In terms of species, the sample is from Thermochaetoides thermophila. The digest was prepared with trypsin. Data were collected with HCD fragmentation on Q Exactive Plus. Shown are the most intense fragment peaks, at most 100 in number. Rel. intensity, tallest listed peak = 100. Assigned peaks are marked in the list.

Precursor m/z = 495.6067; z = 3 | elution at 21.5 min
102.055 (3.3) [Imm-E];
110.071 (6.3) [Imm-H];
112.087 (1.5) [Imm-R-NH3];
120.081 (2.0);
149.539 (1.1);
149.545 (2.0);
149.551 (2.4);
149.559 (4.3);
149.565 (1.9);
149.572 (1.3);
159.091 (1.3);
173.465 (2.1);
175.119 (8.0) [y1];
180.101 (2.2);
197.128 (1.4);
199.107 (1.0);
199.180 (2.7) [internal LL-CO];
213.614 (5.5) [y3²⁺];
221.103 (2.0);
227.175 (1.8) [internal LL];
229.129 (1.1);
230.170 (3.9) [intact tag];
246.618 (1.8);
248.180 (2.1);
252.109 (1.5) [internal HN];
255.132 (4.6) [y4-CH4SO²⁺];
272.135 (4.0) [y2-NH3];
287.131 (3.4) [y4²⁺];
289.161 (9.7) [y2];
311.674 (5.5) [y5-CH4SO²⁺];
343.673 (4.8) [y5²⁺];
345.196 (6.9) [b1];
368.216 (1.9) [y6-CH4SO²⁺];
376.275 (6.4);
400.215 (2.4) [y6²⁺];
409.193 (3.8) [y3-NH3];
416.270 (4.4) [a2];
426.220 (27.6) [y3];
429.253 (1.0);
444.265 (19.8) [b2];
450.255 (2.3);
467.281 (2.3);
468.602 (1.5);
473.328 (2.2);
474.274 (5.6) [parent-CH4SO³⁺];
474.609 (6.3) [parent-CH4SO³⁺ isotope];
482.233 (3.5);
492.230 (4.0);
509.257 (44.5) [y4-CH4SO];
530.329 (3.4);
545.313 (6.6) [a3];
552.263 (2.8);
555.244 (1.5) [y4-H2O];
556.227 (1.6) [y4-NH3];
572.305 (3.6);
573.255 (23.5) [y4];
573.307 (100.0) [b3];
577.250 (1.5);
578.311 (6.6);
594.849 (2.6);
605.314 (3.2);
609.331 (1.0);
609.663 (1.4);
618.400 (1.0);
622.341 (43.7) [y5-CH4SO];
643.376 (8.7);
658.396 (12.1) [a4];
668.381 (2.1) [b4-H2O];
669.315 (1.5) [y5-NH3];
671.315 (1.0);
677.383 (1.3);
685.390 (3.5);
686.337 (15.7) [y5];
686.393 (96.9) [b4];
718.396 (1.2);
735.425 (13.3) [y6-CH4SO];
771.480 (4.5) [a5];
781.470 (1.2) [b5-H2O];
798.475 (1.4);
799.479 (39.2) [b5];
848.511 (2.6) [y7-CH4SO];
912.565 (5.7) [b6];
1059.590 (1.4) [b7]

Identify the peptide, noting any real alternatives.
(+229.16)-DVELLLM(+15.99)HNR
Posterior probability: 99%

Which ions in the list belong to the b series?
b1, b2, b3, b4, b5, b6 and b7.

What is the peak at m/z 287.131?
m/z 287.131 represents y4²⁺, namely the last 4 residues (MHNR), charge 2+.